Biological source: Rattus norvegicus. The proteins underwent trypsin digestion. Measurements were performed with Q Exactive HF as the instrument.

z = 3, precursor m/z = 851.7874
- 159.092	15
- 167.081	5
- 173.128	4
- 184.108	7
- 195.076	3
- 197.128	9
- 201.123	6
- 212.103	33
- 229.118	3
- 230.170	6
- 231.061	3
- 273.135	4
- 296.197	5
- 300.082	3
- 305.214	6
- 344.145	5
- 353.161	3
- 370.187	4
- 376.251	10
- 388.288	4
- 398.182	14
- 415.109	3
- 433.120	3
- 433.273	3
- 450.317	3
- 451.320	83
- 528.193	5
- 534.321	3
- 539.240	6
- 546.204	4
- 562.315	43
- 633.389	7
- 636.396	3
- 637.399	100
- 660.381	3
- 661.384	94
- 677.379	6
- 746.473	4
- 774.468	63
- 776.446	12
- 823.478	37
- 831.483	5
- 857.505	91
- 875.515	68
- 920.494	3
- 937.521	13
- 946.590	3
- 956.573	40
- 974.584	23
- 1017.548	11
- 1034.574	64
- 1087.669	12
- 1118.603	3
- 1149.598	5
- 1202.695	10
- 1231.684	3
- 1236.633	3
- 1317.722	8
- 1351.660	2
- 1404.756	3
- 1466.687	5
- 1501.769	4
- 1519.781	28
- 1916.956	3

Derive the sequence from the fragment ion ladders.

For precursor m/z 851.7874 and charge 3+: neutral mass 2552.340 Da.

y series from the C-terminal end, starting value H2O + H+ (19.018):
y1 451.320: +432.302 = K(+304.21)
y2 637.399: +186.079 = W
y3 823.478: +186.079 = W
y4 937.521: +114.043 = N
y5 1034.574: +97.053 = P
y6 1149.598: +115.024 = D
y7 1236.633: +87.035 = S
y8 1351.660: +115.027 = D
y9 1466.687: +115.027 = D
Between the last y ion and the whole peptide (MH+): 1086.66 = a stretch of undetermined residues

b ladder, starting at 1.007 for a proton, read from the N-terminus:
b1 376.251: +375.244 = A with the terminal +304.21
b2 433.273: +57.022 = G
b3 562.315: +129.042 = E
b4 661.384: +99.069 = V
b5 774.468: +113.084 = L/I
b6 875.515: +101.047 = T
b7 974.584: +99.069 = V
b8 1087.669: +113.085 = L/I
b9 1202.695: +115.026 = D
b10 1317.722: +115.027 = D
b11 1404.756: +87.034 = S
b12 1519.781: +115.025 = D
b ion 1916.956: +397.175 = a stretch of undetermined residues
Remainder from the last b ion to MH+ minus water: 618.38 = possibly K(+304.21) + W

Answer: the peptide is [TMTpro]-AGEVITVLDDSDPNWWK[TMTpro], with calculated mass 2552.341 Da. The mass differences alone cannot distinguish L from I.

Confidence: 99%
Peaks accounted for: [(637.399, "y2"), (661.384, "b4"), (857.505, "b6-H2O"), (451.320, "y1"), (875.515, "b6"), (1034.574, "y5"), (774.468, "b5"), (562.315, "b3"), (956.573, "b7-H2O"), (823.478, "y3"), (212.103, "int PN"), (1519.781, "b12"), (974.584, "b7"), (159.092, "immonium W"), (398.182, "int PNW"), (937.521, "y4"), (1087.669, "b8"), (1017.548, "y5-NH3"), (1202.695, "b9"), (376.251, "b1"), (1317.722, "b10"), (633.389, "a4"), (184.108, "int PN-CO"), (305.214, "whole tag"), (201.123, "int TV"), (344.145, "int LDD"), (1466.687, "y9"), (1149.598, "y6"), (173.128, "int TV-CO"), (1501.769, "b12-H2O"), (746.473, "a5"), (1404.756, "b11"), (946.590, "a7"), (229.118, "int EV"), (433.273, "b2"), (433.120, "int DDSD"), (534.321, "a3"), (1236.633, "y7"), (231.061, "int DD"), (920.494, "y4-NH3"), (1916.956, "b15"), (1351.660, "y8")]